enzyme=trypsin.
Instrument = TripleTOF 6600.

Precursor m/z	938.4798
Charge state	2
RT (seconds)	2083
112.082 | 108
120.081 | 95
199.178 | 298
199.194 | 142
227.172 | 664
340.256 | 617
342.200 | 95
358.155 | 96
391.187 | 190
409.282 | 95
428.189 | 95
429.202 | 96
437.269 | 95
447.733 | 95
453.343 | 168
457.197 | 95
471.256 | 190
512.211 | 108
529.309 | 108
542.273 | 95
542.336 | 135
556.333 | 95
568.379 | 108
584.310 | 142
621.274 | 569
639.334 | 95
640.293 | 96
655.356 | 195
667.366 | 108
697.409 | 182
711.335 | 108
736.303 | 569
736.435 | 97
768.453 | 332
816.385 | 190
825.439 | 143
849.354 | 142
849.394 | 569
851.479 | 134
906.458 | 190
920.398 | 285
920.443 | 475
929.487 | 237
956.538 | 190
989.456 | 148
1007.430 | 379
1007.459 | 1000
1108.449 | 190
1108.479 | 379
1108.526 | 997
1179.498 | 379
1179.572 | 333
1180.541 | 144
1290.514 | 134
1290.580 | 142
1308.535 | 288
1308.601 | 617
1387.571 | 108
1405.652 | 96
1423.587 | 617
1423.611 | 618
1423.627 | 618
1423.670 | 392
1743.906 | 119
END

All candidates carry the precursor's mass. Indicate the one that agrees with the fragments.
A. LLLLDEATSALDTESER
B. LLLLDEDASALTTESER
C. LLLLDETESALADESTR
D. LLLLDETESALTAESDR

Option A.

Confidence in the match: 0.99
Peak assignments: 199.178 [a2], 227.172 [b2], 340.256 [b3], 342.200 [internal-LLD], 391.187 [y3], 453.343 [b4], 568.379 [b5], 621.274 [y5], 697.409 [b6], 736.303 [y6], 768.453 [b7], 816.385 [y15-H2O++], 849.394 [y7], 851.479 [b8-H2O], 920.443 [y8], 929.487 [prec-H2O++], 956.538 [b9], 989.456 [y9-H2O], 1007.459 [y9], 1108.526 [y10], 1179.572 [y11], 1290.580 [y12-H2O], 1308.601 [y12], 1423.611 [y13]